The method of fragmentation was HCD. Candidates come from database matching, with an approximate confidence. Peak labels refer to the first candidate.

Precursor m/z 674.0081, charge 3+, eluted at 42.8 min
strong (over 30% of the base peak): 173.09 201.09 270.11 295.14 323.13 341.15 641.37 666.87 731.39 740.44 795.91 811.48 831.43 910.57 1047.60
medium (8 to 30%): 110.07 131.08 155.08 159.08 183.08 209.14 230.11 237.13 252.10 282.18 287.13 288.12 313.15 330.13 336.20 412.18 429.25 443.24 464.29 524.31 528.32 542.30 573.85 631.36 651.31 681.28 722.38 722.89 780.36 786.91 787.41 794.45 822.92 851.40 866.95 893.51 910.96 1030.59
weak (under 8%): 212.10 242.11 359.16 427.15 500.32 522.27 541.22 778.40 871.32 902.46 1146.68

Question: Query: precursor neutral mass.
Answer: 2019.002 Da, i.e. (m/z − 1.00728) × 3.

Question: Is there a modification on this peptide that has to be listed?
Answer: None.

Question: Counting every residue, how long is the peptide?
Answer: It contains 20 residues.

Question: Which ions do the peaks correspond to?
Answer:
mz,ion
287.13,y3
443.24,y4
542.30,y5
641.37,y6
740.44,y7
811.48,y8
1047.60,y10
524.31,y10^2
1146.68,y11
573.85,y11^2
631.36,y12^2
666.87,y13^2
731.39,y14^2
795.91,y15^2
831.43,y16^2
866.95,y17^2
201.09,b2
288.12,b3
359.16,b4
794.45,y8-NH3
893.51,y9-NH3
1030.59,y10-NH3
722.89,y14-NH3^2
786.91,y15-H2O^2
787.41,y15-NH3^2
822.92,y16-NH3^2
183.08,b2-H2O
270.11,b3-H2O
341.15,b4-H2O
412.18,b5-H2O
541.22,b6-H2O
173.09,a2
131.08,int. AS-CO
155.08,int. PG
159.08,int. AS
209.14,int. VH-CO
212.10,int. ASA-H2O
230.11,int. ASA
237.13,int. VH
330.13,int. AEE
336.20,int. VHV
110.07,H immonium

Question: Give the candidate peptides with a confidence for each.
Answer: EASAAEEADVHVAVVVRPGN, probability 0.99

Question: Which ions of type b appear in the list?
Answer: b2, b3 and b4.

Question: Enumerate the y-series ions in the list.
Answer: y3, y4, y5, y6, y7, y8, y10, y11, y12, y13, y14, y15, y16 and y17.

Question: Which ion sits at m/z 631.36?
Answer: The peak at m/z 631.36 is assigned to y12^2, which represents the last 12 residues (DVHVAVVVRPGN), charge 2+.

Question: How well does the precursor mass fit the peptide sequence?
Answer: Theoretical m/z = 674.0080, thus error = +0.2 ppm.